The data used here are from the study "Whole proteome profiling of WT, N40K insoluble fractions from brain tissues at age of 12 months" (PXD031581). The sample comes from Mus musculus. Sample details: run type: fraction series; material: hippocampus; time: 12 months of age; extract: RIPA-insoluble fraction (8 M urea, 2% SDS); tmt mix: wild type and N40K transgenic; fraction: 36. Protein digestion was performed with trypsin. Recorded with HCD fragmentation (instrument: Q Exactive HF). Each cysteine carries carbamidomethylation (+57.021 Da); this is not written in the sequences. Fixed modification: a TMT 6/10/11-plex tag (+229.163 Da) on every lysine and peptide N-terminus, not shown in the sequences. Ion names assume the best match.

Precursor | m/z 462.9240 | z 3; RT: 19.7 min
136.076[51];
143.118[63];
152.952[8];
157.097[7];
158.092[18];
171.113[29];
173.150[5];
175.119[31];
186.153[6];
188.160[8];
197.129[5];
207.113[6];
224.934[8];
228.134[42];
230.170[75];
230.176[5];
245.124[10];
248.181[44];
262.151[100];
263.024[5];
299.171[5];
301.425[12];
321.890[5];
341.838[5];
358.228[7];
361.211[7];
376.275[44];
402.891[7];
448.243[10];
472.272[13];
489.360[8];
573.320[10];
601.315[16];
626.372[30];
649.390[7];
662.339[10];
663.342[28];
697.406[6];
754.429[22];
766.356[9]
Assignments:
- 230.17: intact tag
- 376.28: y1
- 601.32: b3
- 472.27: b2
- 573.32: a3
- 489.36: y2
- 649.39: y3
- 358.23: b1
First choice: QNEHCLK [90%]
Mods: only the fixed ones; Matched intensity: 23%; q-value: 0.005; From protein: Unconventional myosin-Vb (Myo5b, P21271); Protein positions: 1547-1553; Measured neutral mass: 1385.750 Da; Stretches of unproven order: none